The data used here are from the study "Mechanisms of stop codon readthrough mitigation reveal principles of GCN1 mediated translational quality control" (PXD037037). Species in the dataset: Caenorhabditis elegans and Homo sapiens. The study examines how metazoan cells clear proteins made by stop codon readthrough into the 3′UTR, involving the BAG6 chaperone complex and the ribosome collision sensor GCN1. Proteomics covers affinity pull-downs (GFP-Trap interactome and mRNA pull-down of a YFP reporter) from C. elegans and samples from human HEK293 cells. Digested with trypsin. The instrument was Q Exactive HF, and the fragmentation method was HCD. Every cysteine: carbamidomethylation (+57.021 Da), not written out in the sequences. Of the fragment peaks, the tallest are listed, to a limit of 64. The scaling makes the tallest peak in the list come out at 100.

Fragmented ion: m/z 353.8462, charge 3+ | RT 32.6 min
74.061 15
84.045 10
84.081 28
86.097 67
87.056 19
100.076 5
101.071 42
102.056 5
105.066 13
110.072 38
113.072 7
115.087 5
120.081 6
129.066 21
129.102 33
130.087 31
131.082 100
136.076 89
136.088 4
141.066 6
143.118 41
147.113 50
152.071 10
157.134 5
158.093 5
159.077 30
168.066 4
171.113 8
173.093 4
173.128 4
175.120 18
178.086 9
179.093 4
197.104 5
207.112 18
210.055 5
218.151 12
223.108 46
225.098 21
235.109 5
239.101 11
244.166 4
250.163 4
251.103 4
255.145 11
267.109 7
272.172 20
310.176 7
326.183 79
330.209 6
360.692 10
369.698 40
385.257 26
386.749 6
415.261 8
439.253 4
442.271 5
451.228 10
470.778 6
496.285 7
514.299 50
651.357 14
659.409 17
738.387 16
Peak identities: y(1) +R (175.120); y(2) +P (272.172); y(3) +L (385.257); y(4) +E (514.299); y(5) +H (651.357); y(5)++ (326.183); y(6) +S (738.387); y(6)++ (369.698); y(7)++ +Y (451.228); b(2) +SA (159.077); y(1)-NH3 (158.093); y(2)-NH3 (255.145); y(4)-H2O (496.285); y(6)-H2O++ (360.692); b(2)-H2O (141.066); a(2) (131.082); int(SH-CO) (197.104); int(AY-CO) (207.112); int(YS-CO) (223.108); int(SH) (225.098); int(AY) (235.109); int(YS) (251.103); int(HE) (267.109); E-H2O immonium (84.045); L/I immonium (86.097); E immonium (102.056); H immonium (110.072); Y immonium (136.076)
Putative IDs:
1. SAYSHELPR [99%]
Formula: C46H70N14O15
Monoisotopic mass: 1058.5145 Da
Bonds covered: 7 of 8
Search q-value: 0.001
Protein: Large ribosomal subunit protein uL18 (rpl-5, P49405)
Measured neutral mass: 1058.517 Da
Termini: one end was not made by the enzyme
Residues whose order the peaks leave open: S1-A2